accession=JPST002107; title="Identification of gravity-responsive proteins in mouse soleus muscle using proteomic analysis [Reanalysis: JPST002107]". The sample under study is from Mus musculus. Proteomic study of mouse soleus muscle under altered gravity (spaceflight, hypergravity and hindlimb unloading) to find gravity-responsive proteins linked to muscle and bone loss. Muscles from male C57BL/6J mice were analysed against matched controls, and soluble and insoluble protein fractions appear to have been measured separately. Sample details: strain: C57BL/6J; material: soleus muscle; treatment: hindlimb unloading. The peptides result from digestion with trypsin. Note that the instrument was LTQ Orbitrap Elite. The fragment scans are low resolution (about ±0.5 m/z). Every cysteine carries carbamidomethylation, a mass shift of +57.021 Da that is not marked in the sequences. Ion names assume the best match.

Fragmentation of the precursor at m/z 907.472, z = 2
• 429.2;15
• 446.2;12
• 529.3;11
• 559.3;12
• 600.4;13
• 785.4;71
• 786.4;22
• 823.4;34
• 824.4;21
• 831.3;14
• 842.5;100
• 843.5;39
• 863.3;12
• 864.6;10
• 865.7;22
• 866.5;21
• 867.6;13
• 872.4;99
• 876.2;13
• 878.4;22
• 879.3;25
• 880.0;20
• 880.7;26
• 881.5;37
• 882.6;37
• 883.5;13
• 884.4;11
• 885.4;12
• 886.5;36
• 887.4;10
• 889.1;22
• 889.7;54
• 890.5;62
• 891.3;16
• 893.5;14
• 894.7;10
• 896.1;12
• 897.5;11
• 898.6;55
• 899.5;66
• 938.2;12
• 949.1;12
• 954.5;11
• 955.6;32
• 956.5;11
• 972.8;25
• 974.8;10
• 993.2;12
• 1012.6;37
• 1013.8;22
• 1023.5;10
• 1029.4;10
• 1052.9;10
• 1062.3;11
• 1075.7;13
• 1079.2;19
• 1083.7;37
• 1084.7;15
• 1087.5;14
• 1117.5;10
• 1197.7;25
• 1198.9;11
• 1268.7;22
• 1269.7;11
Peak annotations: nothing assigned
Proposed peptide: unassigned
Observed mass: 1812.929 Da